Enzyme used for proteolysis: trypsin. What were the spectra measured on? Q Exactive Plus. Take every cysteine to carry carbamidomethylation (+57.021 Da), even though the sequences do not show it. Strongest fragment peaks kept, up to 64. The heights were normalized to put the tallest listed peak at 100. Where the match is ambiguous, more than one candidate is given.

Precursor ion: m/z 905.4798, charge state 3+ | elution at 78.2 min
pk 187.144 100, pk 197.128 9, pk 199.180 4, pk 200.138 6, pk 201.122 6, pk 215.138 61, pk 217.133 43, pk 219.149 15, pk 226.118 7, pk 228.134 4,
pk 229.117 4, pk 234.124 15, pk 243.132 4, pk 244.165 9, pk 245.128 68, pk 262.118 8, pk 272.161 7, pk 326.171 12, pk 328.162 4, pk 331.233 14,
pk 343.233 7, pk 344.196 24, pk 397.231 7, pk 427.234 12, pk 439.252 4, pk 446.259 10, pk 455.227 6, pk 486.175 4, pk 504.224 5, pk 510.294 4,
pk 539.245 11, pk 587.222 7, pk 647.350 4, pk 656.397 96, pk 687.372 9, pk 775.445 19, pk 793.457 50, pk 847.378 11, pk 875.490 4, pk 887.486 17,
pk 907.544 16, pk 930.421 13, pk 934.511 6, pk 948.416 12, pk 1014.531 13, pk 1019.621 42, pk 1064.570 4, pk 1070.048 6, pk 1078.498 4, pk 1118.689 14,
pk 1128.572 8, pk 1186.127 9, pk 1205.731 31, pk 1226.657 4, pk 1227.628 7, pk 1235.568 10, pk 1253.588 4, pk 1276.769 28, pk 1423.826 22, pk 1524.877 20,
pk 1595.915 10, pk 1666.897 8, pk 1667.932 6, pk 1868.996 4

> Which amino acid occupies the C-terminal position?
That is lysine (K).

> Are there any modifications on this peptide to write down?
Modifications to report: none.

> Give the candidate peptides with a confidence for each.
TLEPFVCGGSAATFASVIIHPIDLAK
Confidence: very strong, 99%
Next best: none close

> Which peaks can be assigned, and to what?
{"a_2": 187.144, "b_2-H2O": 197.128, "y_2-H2O": 200.138, "y_2-NH3": 201.122, "b_2": 215.138, "internal PF-CO": 217.133, "internal ID": 229.117, "internal LE": 243.132, "internal PF": 245.128, "b_3-H2O": 326.171, "y_3": 331.233, "internal PFV": 344.196, "y_7²⁺": 397.231, "internal PIDL": 439.252, "y_4": 446.259, "internal PFVC": 504.224, "internal PIDLA": 510.294, "y_6": 656.397, "b_6": 687.372, "y_7-H2O": 775.445, "y_7": 793.457, "y_19²⁺": 934.511, "y_20²⁺": 1014.531, "y_9": 1019.621, "y_10": 1118.689, "y_23²⁺": 1186.127, "y_11": 1205.731, "y_12": 1276.769, "y_13": 1423.826, "y_14": 1524.877, "y_15": 1595.915}

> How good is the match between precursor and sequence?
That is an error of +1.0 ppm, since the calculated m/z is 905.4789.

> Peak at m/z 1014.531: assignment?
The peak at m/z 1014.531 belongs to y_20²⁺, i.e. the last 20 residues (CGGSAATFASVIIHPIDLAK), charge 2+.